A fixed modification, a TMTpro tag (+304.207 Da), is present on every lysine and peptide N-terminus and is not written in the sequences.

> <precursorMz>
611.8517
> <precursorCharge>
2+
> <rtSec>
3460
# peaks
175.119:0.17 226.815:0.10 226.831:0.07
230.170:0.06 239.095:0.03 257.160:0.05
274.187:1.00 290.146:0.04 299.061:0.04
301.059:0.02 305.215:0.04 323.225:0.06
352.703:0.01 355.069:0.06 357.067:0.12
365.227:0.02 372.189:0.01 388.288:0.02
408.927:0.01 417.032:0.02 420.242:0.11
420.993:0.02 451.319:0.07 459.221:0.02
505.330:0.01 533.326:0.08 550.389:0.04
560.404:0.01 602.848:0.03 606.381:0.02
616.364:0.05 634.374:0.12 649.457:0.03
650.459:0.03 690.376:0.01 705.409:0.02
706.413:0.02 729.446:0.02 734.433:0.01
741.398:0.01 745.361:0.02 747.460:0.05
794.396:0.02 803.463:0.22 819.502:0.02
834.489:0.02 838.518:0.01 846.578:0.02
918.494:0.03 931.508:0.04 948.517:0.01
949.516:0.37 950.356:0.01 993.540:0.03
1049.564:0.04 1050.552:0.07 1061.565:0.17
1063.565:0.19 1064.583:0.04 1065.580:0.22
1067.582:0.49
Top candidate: DLTLSDVR
Certainty: almost certain, 99%
Molecular formula: C46[13C]7H92N12[15N]2O18 | Calculated monoisotopic mass: 1221.6890 Da | Precursor error: -0.1 ppm | Share of listed intensity explained: 51% | Precursor neutral mass: 1221.689 Da
Ion assignments: y_2+ 274.187 | b_6+ 949.516 | y_7+ 803.463 | y_1+ 175.119 | b_3+ 634.374 | b_1+ 420.242 | b_2+ 533.326 | y_2-NH3+ 257.160 | b_4+ 747.460 | b_3-H2O+ 616.364 | intact tag 305.215 | b_6-H2O+ 931.508 | p-H2O++ 602.848 | b_5+ 834.489 | a_3+ 606.381 | b_4-H2O+ 729.446 | y_4-NH3+ 459.221 | a_2+ 505.330 | y_6+ 690.376 | y_3-NH3+ 372.189

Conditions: Proteins were proteolysed with trypsin. Spectra from Orbitrap Fusion Lumos.